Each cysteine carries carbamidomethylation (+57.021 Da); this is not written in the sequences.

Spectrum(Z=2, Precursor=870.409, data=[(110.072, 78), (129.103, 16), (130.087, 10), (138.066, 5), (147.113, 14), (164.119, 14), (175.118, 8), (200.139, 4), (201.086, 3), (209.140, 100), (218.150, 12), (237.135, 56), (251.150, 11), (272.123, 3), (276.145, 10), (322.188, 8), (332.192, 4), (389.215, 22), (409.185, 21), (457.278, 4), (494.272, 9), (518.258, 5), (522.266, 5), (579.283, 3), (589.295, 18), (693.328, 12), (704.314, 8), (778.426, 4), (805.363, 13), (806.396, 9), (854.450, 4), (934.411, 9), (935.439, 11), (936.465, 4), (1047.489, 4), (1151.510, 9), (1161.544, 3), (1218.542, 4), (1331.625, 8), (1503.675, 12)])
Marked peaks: 147.113 -> y1 +K, 218.150 -> y2 +A, 332.192 -> y3 +N, 389.215 -> y4 +G, 518.258 -> y5 +Q[Deamidated], 589.295 -> y6 +A, 704.314 -> y7 +D, 805.363 -> y8 +T, 934.411 -> y9 +E, 1047.489 -> y10 +I, 1161.544 -> y11 +N, 1218.542 -> y12 +G, 1331.625 -> y13 +L, 1503.675 -> y15 +GD, 237.135 -> b2 +HV, 409.185 -> b4 +GD, 522.266 -> b5 +L, 579.283 -> b6 +G, 693.328 -> b7 +N, 1151.510 -> b11, 129.103 -> y1-H2O, 130.087 -> y1-NH3, 200.139 -> y2-H2O, 276.145 -> b3-H2O, 209.140 -> a2, 494.272 -> a5, 201.086 -> internal-AQ[Deamidated], 272.123 -> internal-VGD, 110.072 -> imm(H)
Likeliest peptide: HVGDLGNIETDAQ[Deamidated]GNAK - very high, 98%
Formula: C71H114N22O29
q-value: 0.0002
Source protein: Superoxide dismutase [Cu-Zn] (sod-1, P07509)
Residues: 81-97
Order not shown by the fragments: H1-V2, G3-D4

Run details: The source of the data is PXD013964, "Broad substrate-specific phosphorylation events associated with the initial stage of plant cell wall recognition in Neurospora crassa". The sample was prepared from Neurospora crassa. The enzyme used for digestion was trypsin. The instrument in this experiment was Q Exactive.